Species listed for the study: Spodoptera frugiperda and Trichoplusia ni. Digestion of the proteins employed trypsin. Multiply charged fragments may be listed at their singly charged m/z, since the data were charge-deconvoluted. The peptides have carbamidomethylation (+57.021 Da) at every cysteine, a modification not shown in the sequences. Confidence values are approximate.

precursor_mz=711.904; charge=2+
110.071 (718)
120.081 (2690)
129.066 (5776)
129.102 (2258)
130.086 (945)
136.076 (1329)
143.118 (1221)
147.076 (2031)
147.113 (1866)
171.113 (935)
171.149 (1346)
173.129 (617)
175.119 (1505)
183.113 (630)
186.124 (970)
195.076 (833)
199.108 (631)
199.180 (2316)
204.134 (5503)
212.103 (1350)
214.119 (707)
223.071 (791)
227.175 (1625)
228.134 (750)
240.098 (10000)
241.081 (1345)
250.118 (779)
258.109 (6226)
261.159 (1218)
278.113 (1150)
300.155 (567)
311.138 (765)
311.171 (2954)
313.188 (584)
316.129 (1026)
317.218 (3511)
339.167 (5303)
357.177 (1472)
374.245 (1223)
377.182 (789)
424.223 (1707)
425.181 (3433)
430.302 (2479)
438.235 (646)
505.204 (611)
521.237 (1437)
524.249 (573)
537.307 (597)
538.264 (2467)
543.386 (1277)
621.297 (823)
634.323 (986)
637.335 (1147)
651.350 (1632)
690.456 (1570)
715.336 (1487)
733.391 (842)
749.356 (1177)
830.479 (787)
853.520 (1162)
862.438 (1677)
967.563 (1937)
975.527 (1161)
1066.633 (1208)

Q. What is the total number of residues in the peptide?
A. Number of residues: 12.

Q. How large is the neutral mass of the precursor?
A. M = (m/z − 1.00728) × 2 = 1421.793 Da.

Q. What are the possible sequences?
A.
#1 EQVVNYFLLIGK, 0.99

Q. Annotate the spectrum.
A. 120.081 (immonium F), 129.102 (y1-18), 130.086 (y1-17), 136.076 (immonium Y), 143.118 (int. IG-28), 147.113 (y1), 171.113 (int. IG), 186.124 (y2-18), 199.180 (int. LL-28), 204.134 (y2), 214.119 (int. VN), 227.175 (int. LL), 228.134 (int. QV), 240.098 (b2-18), 241.081 (b2-17), 250.118 (int. NY-28), 258.109 (b2), 261.159 (int. FL), 278.113 (int. NY), 311.138 (int. YF), 313.188 (int. VVN), 317.218 (y3), 339.167 (b3-18), 357.177 (b3), 374.245 (int. FLL), 377.182 (int. VNY), 424.223 (int. YFL), 425.181 (int. NYF), 430.302 (y4), 438.235 (b4-18), 524.249 (int. VNYF), 537.307 (int. YFLL), 538.264 (int. NYFL), 543.386 (y5), 690.456 (y6), 715.336 (b6-18), 853.520 (y7), 967.563 (y8), 1066.633 (y9)

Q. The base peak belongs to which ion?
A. The ion b2-18 accounts for m/z 240.098: the first 2 residues (EQ), charge 1+ after loss of water.